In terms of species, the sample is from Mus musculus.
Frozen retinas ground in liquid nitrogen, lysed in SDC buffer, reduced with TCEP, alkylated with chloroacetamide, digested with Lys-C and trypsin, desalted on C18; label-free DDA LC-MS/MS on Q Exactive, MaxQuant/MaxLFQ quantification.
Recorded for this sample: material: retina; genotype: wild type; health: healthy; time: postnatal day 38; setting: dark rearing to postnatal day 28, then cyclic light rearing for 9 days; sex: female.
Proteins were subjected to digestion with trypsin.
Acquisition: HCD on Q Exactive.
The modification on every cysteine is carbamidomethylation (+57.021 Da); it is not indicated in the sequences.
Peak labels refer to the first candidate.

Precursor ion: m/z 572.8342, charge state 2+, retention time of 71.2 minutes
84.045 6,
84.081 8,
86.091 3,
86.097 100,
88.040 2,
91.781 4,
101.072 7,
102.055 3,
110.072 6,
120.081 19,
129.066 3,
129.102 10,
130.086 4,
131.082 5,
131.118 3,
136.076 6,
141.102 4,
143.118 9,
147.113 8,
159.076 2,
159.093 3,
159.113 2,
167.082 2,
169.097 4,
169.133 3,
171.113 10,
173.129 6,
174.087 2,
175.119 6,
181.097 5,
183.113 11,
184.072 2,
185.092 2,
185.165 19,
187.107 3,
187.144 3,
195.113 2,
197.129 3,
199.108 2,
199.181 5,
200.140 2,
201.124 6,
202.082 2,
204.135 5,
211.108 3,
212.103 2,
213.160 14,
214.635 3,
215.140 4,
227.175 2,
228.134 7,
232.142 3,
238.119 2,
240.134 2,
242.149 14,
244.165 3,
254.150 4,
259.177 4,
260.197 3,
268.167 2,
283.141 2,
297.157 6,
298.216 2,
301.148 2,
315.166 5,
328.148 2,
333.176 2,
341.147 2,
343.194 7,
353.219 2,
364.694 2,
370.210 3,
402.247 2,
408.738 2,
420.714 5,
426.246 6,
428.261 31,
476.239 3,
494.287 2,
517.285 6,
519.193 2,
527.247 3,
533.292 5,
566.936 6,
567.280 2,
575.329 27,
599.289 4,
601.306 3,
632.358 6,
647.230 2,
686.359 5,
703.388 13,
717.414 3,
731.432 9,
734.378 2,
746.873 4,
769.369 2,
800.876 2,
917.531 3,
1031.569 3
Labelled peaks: 84.045 = Imm-E-H2O, 84.081 = Imm-K-NH3, 86.097 = Imm-L/I, 102.055 = Imm-E, 129.102 = y1-H2O, 130.086 = y1-NH3, 143.118 = a2, 147.113 = y1, 171.113 = b2, 184.072 = GGS-H2O internal, 187.107 = y2-NH3, 200.140 = a3, 202.082 = GGS internal, 204.135 = y2, 228.134 = b3, 297.157 = b4-H2O, 301.148 = GGSV internal, 315.166 = b4, 333.176 = y3, 343.194 = GSVV internal, 533.292 = y5, 632.358 = y6, 731.432 = y7, 917.531 = y9, 1031.569 = y11
Top candidate: LGGSVVVSLEGK, firm, 99%
PTMs: none; Cleavages seen: 10 of 11; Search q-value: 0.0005; Protein match: Cofilin-2 (Cfl2, P45591)